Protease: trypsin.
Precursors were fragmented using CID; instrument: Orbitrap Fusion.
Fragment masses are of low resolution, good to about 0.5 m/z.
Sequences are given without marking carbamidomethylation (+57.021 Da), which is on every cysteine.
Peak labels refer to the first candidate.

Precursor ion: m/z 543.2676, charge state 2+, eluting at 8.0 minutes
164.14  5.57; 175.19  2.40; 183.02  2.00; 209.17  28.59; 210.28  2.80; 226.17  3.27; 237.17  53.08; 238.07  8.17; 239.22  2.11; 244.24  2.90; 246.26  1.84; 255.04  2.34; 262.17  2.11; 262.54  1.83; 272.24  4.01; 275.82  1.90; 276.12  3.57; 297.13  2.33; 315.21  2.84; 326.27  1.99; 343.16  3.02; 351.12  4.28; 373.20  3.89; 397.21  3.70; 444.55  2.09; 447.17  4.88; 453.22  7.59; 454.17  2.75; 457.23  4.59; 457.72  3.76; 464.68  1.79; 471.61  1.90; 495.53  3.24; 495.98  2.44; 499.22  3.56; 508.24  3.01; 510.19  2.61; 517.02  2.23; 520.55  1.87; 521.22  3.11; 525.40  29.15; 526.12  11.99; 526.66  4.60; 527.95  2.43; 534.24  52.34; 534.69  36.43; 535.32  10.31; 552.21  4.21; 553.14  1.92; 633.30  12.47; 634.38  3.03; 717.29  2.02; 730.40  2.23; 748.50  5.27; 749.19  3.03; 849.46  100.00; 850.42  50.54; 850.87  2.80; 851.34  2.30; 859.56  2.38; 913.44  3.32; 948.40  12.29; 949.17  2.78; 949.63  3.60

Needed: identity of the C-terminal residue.
R = arginine.

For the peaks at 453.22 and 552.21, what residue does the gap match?
The spacing of 98.99 matches valine (V), whose residue mass is 99.07.

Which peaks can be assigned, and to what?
{"175.19": "y1", "262.17": "y2", "447.17": "y4", "633.30": "y6", "748.50": "y7", "849.46": "y8", "948.40": "y9", "237.17": "b2", "453.22": "b4", "552.21": "b5", "315.21": "y3-H2O", "730.40": "y7-H2O", "209.17": "a2", "534.69": "parent-H2O^2", "454.17": "b4 M+1", "553.14": "b5 M+1", "634.38": "y6 M+1", "850.42": "y8 M+1"}

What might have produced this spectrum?
HVTDVSNASR - 99%

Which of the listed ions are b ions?
b2, b4 and b5.